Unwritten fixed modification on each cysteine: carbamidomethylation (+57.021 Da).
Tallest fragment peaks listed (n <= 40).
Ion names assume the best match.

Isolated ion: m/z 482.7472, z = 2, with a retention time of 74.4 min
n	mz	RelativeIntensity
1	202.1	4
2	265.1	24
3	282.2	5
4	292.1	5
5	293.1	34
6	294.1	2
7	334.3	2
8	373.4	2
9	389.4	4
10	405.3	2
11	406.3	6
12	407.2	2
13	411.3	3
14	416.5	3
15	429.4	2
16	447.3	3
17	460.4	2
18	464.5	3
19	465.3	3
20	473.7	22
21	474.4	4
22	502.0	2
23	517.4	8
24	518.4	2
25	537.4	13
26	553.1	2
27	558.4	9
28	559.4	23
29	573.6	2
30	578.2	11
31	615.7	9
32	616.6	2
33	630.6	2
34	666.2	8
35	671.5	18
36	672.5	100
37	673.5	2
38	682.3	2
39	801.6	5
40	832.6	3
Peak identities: 265.1 is a2, 293.1 is b2, 373.4 is y3, 406.3 is b3, 407.2 is b3 M+1, 473.7 is precursor-18^2, 559.4 is y5, 672.5 is y6, 673.5 is y6 M+1, 801.6 is y7
What it could be:
1) YELGEAFK[Label:13C(6)15N(2)] (prob. 0.99)
Bonds covered: 4 of 7
Observed mass: 963.480 Da
Order not fixed by the main ion series: G4-E5, A6-K8

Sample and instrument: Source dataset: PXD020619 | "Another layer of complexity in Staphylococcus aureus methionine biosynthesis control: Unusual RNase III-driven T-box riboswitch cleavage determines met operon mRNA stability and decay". Taxonomy: Staphylococcus aureus subsp. aureus str. Newman. Proteins were proteolysed with trypsin. These are CID spectra. MS2 resolution: low (0.5 m/z tolerance).